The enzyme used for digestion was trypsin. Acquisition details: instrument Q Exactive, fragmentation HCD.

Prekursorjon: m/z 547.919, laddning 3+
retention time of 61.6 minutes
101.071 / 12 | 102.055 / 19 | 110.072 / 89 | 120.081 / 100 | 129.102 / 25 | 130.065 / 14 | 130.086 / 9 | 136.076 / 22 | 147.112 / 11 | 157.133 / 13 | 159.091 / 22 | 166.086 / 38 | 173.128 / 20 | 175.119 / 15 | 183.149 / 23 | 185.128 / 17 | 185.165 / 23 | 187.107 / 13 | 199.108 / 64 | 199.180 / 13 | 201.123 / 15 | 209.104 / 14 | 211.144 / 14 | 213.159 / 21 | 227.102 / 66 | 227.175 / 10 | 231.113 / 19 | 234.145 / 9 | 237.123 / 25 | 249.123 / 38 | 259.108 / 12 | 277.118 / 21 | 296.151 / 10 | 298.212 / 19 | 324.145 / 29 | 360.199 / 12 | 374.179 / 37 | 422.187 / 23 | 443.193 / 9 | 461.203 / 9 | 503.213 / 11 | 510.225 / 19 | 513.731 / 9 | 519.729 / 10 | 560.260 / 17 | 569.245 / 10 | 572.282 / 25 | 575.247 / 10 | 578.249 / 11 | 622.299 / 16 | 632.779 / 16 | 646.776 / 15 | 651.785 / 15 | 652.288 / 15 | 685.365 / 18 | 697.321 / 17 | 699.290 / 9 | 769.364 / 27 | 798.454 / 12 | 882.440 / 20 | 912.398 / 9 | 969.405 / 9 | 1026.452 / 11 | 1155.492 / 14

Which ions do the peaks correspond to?
- 166.086: y1
- 237.123: y2
- 374.179: y3
- 560.260: y4
- 697.321: y5
- 912.398: y7
- 1026.452: y8
- 513.731: y8^2+
- 1155.492: y9
- 578.249: y9^2+
- 651.785: y10^2+
- 510.225: y12^3+
- 211.144: b2
- 569.245: y9-H2O^2+
- 183.149: a2
- 461.203: internal HWH
- 503.213: internal PEFE
- 101.071: Q immonium
- 102.055: E immonium
- 110.072: H immonium
- 120.081: F immonium
- 159.091: W immonium
- 652.288: y10^2+ M+1

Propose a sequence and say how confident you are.
  LPEFENSQHWHAF (99%)